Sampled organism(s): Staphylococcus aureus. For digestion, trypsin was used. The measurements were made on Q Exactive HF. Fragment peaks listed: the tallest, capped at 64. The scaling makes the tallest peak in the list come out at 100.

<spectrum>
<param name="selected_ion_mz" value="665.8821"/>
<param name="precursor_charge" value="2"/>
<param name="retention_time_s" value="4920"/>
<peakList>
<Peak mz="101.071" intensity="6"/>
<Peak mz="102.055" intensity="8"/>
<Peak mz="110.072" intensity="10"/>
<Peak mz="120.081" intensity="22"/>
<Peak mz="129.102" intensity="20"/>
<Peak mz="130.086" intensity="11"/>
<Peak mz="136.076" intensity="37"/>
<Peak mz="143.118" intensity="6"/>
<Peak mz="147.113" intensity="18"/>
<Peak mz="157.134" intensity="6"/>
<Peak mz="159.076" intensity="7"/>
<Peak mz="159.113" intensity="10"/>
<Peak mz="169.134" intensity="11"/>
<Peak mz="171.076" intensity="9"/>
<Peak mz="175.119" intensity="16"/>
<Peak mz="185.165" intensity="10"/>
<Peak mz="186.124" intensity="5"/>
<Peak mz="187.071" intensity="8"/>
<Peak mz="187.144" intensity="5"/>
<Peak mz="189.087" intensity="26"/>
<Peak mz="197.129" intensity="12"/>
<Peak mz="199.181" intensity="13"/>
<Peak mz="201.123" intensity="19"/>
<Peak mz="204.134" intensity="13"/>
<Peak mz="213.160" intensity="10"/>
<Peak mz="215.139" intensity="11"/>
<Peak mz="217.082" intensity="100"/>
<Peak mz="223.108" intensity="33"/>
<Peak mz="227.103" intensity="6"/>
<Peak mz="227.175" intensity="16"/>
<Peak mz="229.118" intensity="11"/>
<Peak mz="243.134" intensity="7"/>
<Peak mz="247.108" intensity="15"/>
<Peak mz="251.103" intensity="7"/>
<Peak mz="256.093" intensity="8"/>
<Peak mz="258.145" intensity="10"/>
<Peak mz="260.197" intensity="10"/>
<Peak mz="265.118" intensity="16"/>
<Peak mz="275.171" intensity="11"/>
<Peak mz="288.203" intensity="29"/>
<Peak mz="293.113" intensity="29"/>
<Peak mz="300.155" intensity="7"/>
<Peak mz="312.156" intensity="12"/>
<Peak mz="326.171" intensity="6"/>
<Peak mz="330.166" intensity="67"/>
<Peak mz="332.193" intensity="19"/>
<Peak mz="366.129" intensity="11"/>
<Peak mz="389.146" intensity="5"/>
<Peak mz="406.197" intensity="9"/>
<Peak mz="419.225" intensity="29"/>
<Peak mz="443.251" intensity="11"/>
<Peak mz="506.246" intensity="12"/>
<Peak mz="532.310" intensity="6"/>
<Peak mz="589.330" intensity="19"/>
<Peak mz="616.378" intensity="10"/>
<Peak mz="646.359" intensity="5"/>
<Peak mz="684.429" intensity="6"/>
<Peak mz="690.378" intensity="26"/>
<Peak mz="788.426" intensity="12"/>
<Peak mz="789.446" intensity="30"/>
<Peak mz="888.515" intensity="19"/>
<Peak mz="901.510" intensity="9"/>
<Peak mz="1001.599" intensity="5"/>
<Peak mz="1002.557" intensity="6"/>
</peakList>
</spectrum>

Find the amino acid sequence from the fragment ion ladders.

For the precursor at m/z 665.8821 in charge state 2+, the neutral mass is 1329.750 Da.

Reading from the C-terminal end, the y series starts at water plus a proton (19.018):
y1 147.113: +128.095 = K
y2 204.134: +57.021 = G
y3 275.171: +71.037 = A
y4 332.193: +57.022 = G
y5 419.225: +87.032 = S
y6 532.310: +113.085 = L/I
y7 589.330: +57.020 = G
y8 690.378: +101.048 = T
y9 789.446: +99.068 = V
y10 888.515: +99.069 = V
y11 1001.599: +113.084 = L/I
Gap between the last y ion and the whole peptide (MH+): 329.16 = unidentified residues

b ladder, starting at 1.007 for a proton, read from the N-terminus:
b2 217.082: +216.075 = possibly D + T, or E + S
b3 330.166: +113.084 = L/I
b4 443.251: +113.085 = L/I

What the steps support is [gap 216.075]LLVVTGLSGAGK; they leave the rest open. I and L are not distinguished.

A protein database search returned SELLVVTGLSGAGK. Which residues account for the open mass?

Gap 216.075 -> SE (216.075)
The peptide's calculated mass is 1329.750 Da.

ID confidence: 0.99
Peak annotations:
102.055 → E immonium
129.102 → y1-H2O
130.086 → y1-NH3
147.113 → y1
159.076 → int(TG)
185.165 → int(LV-CO)
186.124 → y2-H2O
189.087 → a2
199.181 → int(LL-CO)
201.123 → int(VT)
204.134 → y2
213.160 → int(LV)
215.139 → int(EL-CO)
217.082 → b2
227.175 → int(LL)
243.134 → int(EL)
258.145 → y3-NH3
275.171 → y3
312.156 → b3-H2O
330.166 → b3
332.193 → y4
419.225 → y5
443.251 → b4
532.310 → y6
589.330 → y7
690.378 → y8
789.446 → y9
888.515 → y10
1001.599 → y11